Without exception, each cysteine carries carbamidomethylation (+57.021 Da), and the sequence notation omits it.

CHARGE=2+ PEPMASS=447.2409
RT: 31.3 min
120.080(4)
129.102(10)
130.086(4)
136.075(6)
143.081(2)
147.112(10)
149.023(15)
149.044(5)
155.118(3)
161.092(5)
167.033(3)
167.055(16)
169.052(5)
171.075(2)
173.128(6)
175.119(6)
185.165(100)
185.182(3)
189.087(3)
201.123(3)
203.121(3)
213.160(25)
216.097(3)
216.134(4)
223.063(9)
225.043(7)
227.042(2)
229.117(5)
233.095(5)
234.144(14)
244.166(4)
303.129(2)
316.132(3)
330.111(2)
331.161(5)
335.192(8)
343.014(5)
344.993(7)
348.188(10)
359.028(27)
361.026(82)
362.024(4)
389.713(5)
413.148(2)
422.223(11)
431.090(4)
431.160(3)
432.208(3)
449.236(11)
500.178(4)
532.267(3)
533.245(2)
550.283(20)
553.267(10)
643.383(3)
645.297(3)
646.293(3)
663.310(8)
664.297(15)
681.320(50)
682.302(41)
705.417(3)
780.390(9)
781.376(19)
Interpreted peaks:
147.112	y1
234.144	y2
348.188	y3
449.236	y4
550.283	y5
681.320	y6
780.390	y7
213.160	b2
129.102	y1-H2O
130.086	y1-NH3
216.134	y2-H2O
331.161	y3-NH3
432.208	y4-NH3
532.267	y5-H2O
663.310	y6-H2O
664.297	y6-NH3
185.165	a2
216.097	int TN
233.095	int MT
303.129	int TNS
Best candidate: LVMTTNSK
Confidence in the match: 99%
Runners-up: none found
Mods: none
Calculated monoisotopic mass: 892.4688 Da
Mass error: -1.7 ppm
Explained intensity: 46%
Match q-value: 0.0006
Protein match: Endosome/lysosome-associated apoptosis and autophagy regulator family member 2 (ELAPOR2, A8MWY0)
Residues: 963-970
Observed mass: 892.467 Da
Order not shown by the fragments: none

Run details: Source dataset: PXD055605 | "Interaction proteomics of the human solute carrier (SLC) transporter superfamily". The biological source of the sample is Homo sapiens. Sample conditions: strain: HEK 293 Jump In T-REx; material: cells; genotype: overexpression of strep-HA-tagged SLC15A3; treatment: doxycycline induction; dose: 1 µg/mL doxycycline; time: 24 h induction; medium: high-glucose DMEM with 10% FBS; extract: StrepTactin affinity purification. The digesting enzyme was trypsin. Spectra were recorded on Q Exactive using HCD fragmentation.